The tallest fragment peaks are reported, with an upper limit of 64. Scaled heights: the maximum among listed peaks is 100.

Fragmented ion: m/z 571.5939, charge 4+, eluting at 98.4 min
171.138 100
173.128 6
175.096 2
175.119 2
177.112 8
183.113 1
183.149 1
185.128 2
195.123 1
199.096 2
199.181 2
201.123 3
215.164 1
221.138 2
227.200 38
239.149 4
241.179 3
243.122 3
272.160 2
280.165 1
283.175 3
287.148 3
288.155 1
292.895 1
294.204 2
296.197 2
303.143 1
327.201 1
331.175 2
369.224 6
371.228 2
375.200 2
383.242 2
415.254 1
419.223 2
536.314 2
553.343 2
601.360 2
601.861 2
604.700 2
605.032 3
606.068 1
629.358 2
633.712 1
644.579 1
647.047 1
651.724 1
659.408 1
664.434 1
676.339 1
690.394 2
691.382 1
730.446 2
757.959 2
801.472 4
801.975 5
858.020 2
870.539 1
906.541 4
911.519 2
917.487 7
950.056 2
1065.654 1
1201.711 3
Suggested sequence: LSIASPLSSLIHVLQNLKPPR
How sure: probable
PTMs: none
Calculated monoisotopic mass: 2282.3474 Da
Backbone bonds with an ion: 9 of 20
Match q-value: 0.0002
Source protein: Stretchin-Mlck, isoform U (Strn-Mlck, A0A0B4KG35)
Protein positions: 1675-1695
Residues whose order the peaks leave open: L1-S2, I3-A4, S9-I11, H12-K18
Identified fragments: a(2)+ 173.128; y(1)+ 175.119; b(2)-H2O+ 183.113; b(2)+ 201.123; b(3)-H2O+ 296.197; y(3)+ 369.224; y(10)++ 601.360; y(10)++ isotope 601.861; y(16)+++ 604.700; y(16)+++ isotope 605.032; y(17)+++ 633.712; y(13)++ 757.959; y(14)++ 801.472; y(14)++ isotope 801.975; y(15)++ 858.020; y(16)++ 906.541; y(17)++ 950.056; y(10)+ 1201.711

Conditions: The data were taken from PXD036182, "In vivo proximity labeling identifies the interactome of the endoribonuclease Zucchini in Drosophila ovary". The sample comes from Drosophila melanogaster. Sample details: material: ovary; genotype: transgenic Zucchini-TurboID; treatment: bait: Zucchini-TurboID; extract: streptavidin-enriched biotinylated peptides. Peptides were generated by digestion with trypsin. Instrument: Orbitrap Eclipse; fragmentation: HCD.